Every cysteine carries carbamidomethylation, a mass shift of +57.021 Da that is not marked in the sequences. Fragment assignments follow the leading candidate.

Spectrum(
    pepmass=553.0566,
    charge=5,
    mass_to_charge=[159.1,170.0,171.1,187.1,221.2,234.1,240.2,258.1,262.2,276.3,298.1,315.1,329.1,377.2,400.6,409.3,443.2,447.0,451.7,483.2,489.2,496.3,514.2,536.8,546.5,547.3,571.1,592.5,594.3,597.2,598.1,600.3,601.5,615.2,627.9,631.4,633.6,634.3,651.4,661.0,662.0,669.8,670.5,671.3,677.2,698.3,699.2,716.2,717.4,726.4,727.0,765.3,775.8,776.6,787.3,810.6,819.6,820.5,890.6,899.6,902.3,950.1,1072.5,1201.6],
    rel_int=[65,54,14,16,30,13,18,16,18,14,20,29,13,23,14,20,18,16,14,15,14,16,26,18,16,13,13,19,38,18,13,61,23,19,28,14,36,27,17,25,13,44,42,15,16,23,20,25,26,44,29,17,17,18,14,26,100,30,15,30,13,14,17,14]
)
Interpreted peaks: 159.1 -> imm W | 258.1 -> y2-H2O or y4++ | 276.3 -> y2 | 298.1 -> b2-NH3 | 315.1 -> b2 | 377.2 -> y3 | 443.2 -> b3 | 447.0 -> y11+++ | 451.7 -> y7++ | 496.3 -> y4-H2O | 514.2 -> y4 | 536.8 -> y9++ | 597.2 -> b5-H2O | 600.3 -> y15+++ | 615.2 -> b5 | 633.6 -> y16+++ | 651.4 -> y5 | 669.8 -> y11++ | 698.3 -> b6-H2O | 716.2 -> b6 | 726.4 -> y12++ | 765.3 -> y6 | 775.8 -> y13++ | 819.6 -> y14++ | 899.6 -> y15++ | 902.3 -> y7 | 950.1 -> y16++ | 1072.5 -> y9 | 1201.6 -> y10
Best candidate: WQQGN(deam)TFTCSVLHEGLHNHHTEK
Posterior probability: 75%
Could also be: WQQ(deam)GNTFTCSVLHEGLHNHHTEK (prob. 25%)
Measured neutral mass: 2760.247 Da

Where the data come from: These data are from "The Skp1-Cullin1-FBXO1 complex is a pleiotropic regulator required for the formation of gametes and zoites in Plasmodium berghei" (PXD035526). The sample under study is from Plasmodium berghei anka. The sample: strain: ANKA; extract: anti-HA co-immunoprecipitation. Fragment m/z values are accurate only to about 0.5.